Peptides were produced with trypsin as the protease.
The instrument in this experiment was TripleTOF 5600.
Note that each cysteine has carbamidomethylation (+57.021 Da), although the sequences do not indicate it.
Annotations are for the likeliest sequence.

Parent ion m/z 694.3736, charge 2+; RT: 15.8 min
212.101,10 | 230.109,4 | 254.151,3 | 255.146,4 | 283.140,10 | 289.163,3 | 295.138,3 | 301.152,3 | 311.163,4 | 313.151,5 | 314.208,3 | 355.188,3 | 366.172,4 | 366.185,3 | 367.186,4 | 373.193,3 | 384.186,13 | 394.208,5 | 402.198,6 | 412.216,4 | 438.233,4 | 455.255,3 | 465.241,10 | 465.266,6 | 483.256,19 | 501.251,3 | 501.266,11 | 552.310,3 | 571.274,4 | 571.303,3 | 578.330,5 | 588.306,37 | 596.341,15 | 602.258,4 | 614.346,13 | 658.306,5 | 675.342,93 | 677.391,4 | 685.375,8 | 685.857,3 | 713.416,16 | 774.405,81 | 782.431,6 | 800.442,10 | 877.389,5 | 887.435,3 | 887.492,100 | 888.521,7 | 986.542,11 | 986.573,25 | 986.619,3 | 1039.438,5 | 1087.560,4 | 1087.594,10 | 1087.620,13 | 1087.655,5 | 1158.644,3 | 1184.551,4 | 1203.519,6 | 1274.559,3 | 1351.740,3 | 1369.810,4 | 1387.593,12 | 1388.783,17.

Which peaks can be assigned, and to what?
m/z 289.163: y2
m/z 588.306: y5
m/z 675.342: y6
m/z 774.405: y7
m/z 887.492: y8
m/z 986.573: y9
m/z 1087.620: y10
m/z 1158.644: y11
m/z 230.109: b3
m/z 301.152: b4
m/z 402.198: b5
m/z 501.266: b6
m/z 614.346: b7
m/z 713.416: b8
m/z 800.442: b9
m/z 571.274: y5-NH3
m/z 658.306: y6-NH3
m/z 571.303: y11-NH3 2+
m/z 212.101: b3-H2O
m/z 283.140: b4-H2O
m/z 384.186: b5-H2O
m/z 483.256: b6-H2O
m/z 596.341: b7-H2O
m/z 782.431: b9-H2O
m/z 685.375: precursor-H2O 2+
m/z 685.857: precursor-NH3 2+
m/z 314.208: int TVL

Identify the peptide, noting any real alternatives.
AGTATVLVSPTTNR
Reliability: strong